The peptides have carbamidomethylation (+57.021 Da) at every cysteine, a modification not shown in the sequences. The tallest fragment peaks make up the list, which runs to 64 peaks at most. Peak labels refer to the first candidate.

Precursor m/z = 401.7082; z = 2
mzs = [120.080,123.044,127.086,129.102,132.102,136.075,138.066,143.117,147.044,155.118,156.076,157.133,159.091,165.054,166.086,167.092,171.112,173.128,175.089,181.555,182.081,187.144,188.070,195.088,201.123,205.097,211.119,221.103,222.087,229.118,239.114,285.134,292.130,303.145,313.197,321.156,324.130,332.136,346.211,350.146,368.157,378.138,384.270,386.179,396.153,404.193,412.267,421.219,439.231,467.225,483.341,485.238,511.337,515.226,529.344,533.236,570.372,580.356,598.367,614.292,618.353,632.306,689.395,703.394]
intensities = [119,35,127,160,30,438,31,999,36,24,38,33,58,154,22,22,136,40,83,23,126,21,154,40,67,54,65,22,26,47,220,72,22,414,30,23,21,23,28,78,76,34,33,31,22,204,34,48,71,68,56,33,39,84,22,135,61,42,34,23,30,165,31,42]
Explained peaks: 120.080 is imm F | 143.117 is a2 | 166.086 is y1 | 171.112 is b2 | 201.123 is internal VE-CO | 211.119 is internal TH-CO | 221.103 is internal TH-H2O | 229.118 is internal VE | 239.114 is internal TH | 285.134 is y2-H2O | 303.145 is y2 | 350.146 is internal ETH-H2O | 368.157 is internal ETH | 386.179 is y3-H2O | 404.193 is y3 | 467.225 is internal VETH | 515.226 is y4-H2O | 533.236 is y4 | 614.292 is y5-H2O | 632.306 is y5
Likeliest peptide: GIVETHF
Certainty: 0.99
PTMs: none
Share of listed intensity explained: 55%
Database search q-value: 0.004
Observed mass: 801.402 Da
Cleavage: one end was not made by the enzyme

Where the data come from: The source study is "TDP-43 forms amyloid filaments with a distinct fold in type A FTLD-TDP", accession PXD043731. The sample was taken from Homo sapiens. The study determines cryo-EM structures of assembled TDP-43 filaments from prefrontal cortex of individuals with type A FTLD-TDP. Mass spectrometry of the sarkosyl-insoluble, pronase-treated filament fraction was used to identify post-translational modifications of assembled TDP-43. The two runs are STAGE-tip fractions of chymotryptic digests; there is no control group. The peptides come from proteins digested with chymotrypsin. The mass spectrometer used was Orbitrap Eclipse, with HCD as the fragmentation method.